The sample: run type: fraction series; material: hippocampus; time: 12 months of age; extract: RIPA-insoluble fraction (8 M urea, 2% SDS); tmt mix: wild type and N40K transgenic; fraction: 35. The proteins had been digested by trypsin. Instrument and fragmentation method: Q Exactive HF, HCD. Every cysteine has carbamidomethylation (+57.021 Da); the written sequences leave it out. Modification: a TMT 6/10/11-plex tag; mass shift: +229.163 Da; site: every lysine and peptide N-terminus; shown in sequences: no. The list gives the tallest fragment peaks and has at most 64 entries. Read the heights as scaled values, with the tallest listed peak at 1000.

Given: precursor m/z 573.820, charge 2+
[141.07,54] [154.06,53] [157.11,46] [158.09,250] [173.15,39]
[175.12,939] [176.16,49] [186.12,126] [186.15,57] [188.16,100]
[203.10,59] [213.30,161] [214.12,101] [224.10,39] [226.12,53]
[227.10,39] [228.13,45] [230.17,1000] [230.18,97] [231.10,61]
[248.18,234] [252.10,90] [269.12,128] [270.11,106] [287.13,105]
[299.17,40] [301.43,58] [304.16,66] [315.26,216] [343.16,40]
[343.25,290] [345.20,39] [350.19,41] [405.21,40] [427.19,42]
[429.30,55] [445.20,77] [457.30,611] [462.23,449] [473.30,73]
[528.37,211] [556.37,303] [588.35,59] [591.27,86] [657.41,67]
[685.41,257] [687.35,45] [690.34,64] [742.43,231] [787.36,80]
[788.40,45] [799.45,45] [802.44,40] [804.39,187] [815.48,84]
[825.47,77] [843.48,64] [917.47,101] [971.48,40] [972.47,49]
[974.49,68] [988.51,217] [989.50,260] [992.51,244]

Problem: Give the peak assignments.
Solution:
y1-18	157.11
y1-17	158.09
y1	175.12
internal NV-28	186.12
internal TE-28	203.10
internal NV	214.12
intact tag	230.17
internal TE	231.10
y2-17	287.13
y2	304.16
a1	315.26
internal NVE	343.16
b1	343.25
y3	405.21
a2	429.30
y4-17	445.20
b2	457.30
y4	462.23
a3	528.37
b3	556.37
y5	591.27
a4	657.41
b4	685.41
y6	690.34
b5	742.43
y7-17	787.36
y7	804.39
a6	815.48
b6-18	825.47
b6	843.48

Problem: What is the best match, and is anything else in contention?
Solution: LNVEGTER, confident, 99%

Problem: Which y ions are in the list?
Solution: y1, y2, y3, y4, y5, y6 and y7.

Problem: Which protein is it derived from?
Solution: Disintegrin and metalloproteinase domain-containing protein 11 (Adam11, Q9R1V4), residues 575 to 582.